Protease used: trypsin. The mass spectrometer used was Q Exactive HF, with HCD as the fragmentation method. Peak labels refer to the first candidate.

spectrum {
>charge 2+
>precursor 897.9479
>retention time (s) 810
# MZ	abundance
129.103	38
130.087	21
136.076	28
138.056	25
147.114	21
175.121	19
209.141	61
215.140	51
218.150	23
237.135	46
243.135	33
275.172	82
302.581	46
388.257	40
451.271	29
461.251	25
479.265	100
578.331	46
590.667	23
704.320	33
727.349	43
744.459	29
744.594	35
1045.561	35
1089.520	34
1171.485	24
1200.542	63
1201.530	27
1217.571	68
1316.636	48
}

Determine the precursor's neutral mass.
1793.881 Da = 2 × (m/z − 1.00728).

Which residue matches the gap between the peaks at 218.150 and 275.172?
The gap is 57.022, which matches glycine (G), residue mass 57.021.

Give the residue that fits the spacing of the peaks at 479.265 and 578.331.
The observed gap, 99.066, agrees with the residue mass of valine (V), 99.068.

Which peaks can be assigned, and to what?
{"147.11": "y1", "218.15": "y2", "275.17": "y3", "388.26": "y4", "1089.52": "y11", "1217.57": "y12", "1316.64": "y13", "727.35": "y14++", "243.14": "b2", "479.27": "b4", "578.33": "b5", "704.32": "b13++", "129.10": "y1-H2O", "130.09": "y1-NH3", "1200.54": "y12-NH3", "461.25": "b4-H2O", "215.14": "a2", "451.27": "a4", "209.14": "int(VH-CO)", "237.14": "int(VH)"}

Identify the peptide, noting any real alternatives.
EIVHVQGGQC[+57.0215]GNQIGAK
Certainty: high, 99%